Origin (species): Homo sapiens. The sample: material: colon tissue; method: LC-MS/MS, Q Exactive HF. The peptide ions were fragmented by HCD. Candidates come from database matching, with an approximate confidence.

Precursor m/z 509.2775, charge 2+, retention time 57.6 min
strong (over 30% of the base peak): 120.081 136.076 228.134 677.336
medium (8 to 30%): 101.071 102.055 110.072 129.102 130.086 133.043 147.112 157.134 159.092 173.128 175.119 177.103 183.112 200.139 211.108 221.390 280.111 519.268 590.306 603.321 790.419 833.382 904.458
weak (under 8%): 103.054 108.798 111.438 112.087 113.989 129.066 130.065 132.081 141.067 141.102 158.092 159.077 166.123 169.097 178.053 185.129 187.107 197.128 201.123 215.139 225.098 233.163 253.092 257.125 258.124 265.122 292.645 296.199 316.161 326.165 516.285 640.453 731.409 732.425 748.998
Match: LNLSAWRGT (almost certain, 99%)
Theoretical neutral mass: 1016.5403 Da; Error: +0.1 ppm; Intensity explained: 34%; Source protein: Eosinophil peroxidase (EPX, P11678); Organism: Homo sapiens; Observed mass: 1016.540 Da; Order taken from the database: W6-T9
Labelled peaks:
y4: 519.268
y5 +A: 590.306
y6 +S: 677.336
y7 +L: 790.419
y8 +N: 904.458
b2 +LN: 228.134
y1-18: 102.055
y2-18: 159.077
y3-17: 316.161
b2-17: 211.108
a2: 200.139
immonium R-17: 112.087
immonium W: 159.092